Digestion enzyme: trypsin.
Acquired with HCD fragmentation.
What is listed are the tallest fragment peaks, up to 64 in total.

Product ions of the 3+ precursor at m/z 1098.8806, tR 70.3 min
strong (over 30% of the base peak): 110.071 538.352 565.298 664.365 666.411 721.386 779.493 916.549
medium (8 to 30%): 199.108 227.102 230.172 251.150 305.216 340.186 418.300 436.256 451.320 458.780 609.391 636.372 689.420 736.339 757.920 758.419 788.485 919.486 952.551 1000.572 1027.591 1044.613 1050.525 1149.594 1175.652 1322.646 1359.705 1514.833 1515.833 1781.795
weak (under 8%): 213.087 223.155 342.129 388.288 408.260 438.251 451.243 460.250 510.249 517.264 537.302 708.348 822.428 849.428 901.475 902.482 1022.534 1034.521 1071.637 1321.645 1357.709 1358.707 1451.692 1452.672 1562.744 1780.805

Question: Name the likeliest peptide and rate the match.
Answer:
1) (tmtpro)-MEVGPTMVGDEQSDPELMQHLGASK(tmtpro) 0.99

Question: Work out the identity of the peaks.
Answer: 110.07 is immonium H, 199.11 is int PT, 213.09 is int DP, 223.16 is int HL-CO, 227.10 is int PE, 251.15 is int HL, 305.22 is tag ion, 340.19 is int PEL, 342.13 is int DPE, 408.26 is a1, 436.26 is b1, 451.32 is y1, 458.78 is y6^2+, 510.25 is int LMQH, 537.30 is a2, 538.35 is y2, 565.30 is b2, 609.39 is y3, 636.37 is a3, 664.37 is b3, 666.41 is y4, 721.39 is b4, 757.92 is y11^2+, 758.42 is y11^2+ isotope, 779.49 is y5, 901.48 is b6-H2O, 916.55 is y6, 919.49 is b6, 1022.53 is a7, 1027.59 is y7-NH3, 1044.61 is y7, 1050.53 is b7, 1149.59 is b8, 1175.65 is y8, 1321.65 is b10, 1322.65 is b10 isotope, 1514.83 is y11, 1515.83 is y11 isotope, 1780.81 is b14, 1781.80 is b14 isotope